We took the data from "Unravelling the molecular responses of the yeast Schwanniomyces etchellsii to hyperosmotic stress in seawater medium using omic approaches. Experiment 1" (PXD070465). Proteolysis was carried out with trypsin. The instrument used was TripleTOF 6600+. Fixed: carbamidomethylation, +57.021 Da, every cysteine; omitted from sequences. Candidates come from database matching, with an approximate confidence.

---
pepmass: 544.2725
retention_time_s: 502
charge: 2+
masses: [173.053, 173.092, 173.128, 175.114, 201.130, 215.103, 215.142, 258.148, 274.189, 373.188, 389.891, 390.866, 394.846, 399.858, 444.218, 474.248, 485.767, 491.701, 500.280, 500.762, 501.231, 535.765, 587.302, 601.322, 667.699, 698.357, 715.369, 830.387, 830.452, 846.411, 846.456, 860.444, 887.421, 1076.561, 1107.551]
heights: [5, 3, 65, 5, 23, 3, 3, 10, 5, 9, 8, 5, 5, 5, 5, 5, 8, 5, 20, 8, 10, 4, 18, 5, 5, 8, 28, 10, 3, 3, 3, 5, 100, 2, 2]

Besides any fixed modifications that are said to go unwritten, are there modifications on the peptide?
The answer is no.

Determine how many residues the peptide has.
Residue count: 10.

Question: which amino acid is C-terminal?
The residue is arginine (R).

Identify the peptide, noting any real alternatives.
SLGDQSPEVR
Estimated confidence: firm, 99%

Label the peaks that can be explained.
173.13 is a2, 258.15 is b3, 274.19 is y2, 444.22 is y8++, 500.28 is y4, 500.76 is y9++, 501.23 is b5, 535.77 is precursor-NH3++, 698.36 is y6-NH3, 715.37 is y6, 830.39 is y7, 887.42 is y8